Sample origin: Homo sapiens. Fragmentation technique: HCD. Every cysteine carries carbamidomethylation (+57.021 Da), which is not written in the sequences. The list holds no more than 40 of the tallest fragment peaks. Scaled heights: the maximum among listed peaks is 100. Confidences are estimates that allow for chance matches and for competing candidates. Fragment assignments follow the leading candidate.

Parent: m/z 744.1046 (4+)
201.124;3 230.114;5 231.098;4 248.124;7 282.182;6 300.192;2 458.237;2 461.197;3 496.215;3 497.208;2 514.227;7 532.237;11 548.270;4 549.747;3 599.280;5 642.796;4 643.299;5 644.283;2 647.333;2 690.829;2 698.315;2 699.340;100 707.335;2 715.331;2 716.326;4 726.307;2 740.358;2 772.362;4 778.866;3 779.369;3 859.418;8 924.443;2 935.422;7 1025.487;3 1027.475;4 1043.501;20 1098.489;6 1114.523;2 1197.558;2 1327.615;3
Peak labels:
* 458.237 = y4
* 772.362 = y7
* 935.422 = y8
* 1098.489 = y9
* 549.747 = y9++
* 1197.558 = y10
* 599.280 = y10++
* 642.796 = y11++
* 699.340 = y12++
* 690.829 = y12-NH3++
* 201.124 = int IS
* 282.182 = int ISV-H2O
* 300.192 = int ISV
* 643.299 = y11++ M+1
Candidate sequences:
* [+42.0106]-SGNYVGDSDLQLERISVYYNEASSHK - 90%
Modified residues: acetylation on the N-terminus
Chemical formula: C128H193N35O47
Precursor mass error: +3.5 ppm
Explained intensity: 58%
Order not shown by the fragments: S1-R14, N20-A22, S23-K26